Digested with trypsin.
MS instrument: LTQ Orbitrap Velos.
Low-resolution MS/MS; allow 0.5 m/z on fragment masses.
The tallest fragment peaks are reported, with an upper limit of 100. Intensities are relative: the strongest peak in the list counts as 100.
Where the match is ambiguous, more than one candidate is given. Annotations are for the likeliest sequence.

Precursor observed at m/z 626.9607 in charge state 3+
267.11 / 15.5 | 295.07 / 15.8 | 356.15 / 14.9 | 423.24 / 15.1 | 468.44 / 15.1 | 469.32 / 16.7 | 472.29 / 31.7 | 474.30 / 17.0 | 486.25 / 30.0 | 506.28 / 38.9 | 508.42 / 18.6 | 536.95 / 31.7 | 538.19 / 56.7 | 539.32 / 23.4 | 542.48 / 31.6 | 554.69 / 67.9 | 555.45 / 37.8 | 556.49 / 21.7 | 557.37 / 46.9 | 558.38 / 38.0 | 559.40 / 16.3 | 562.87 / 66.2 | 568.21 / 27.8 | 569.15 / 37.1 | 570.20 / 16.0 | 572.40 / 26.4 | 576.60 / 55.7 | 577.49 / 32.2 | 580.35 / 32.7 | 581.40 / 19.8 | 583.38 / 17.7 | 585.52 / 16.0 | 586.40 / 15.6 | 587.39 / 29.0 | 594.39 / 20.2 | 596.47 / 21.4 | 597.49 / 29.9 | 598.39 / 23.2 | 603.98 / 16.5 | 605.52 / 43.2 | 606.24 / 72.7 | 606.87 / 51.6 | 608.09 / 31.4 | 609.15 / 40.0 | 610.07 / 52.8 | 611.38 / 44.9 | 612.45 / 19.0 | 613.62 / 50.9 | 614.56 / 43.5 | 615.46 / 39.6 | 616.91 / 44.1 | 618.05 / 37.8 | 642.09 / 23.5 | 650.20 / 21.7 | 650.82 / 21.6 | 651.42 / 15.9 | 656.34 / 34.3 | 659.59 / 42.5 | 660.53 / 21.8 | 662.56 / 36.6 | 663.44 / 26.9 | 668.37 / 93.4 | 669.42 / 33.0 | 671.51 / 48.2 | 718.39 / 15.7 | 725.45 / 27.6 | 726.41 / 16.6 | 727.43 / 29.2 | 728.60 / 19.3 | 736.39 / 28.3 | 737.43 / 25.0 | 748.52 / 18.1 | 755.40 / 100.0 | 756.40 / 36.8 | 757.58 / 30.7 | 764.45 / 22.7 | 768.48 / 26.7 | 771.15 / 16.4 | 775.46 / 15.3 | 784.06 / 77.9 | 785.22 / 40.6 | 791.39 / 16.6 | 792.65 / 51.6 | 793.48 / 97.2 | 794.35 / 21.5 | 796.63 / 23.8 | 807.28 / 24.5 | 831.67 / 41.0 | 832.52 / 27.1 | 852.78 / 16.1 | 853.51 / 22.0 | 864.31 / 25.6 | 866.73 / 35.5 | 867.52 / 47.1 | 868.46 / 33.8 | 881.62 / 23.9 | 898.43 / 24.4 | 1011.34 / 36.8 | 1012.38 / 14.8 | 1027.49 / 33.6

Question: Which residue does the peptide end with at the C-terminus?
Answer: Lysine (K).

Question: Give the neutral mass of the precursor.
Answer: 1877.860 Da; that is (m/z − 1.00728) times 3.

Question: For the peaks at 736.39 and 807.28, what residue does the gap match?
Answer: They sit 70.89 apart, and that matches alanine (A) (residue mass 71.04).

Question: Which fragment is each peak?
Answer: y5 611.38, y6 668.37, y7 755.40, y8 868.46, y9^2 508.42, y10^2 536.95, y11^2 572.40, y13^2 671.51, b2 295.07, b4 423.24, b5 538.19, b7 736.39, b8 807.28, b9 864.31, b10 1011.34, b10^2 506.28, b11^2 562.87, b12^2 606.24, a2 267.11, b5 M+1 539.32, y5 M+1 612.45, y6 M+1 669.42, y7 M+1 756.40, b10 M+1 1012.38

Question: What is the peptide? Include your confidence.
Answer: YMAGDPTAGM(ox)LSGGFLFK
Estimated probability: 0.99

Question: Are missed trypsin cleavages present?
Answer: None were missed.

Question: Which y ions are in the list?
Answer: y5, y6, y7, y8, y9, y10, y11 and y13.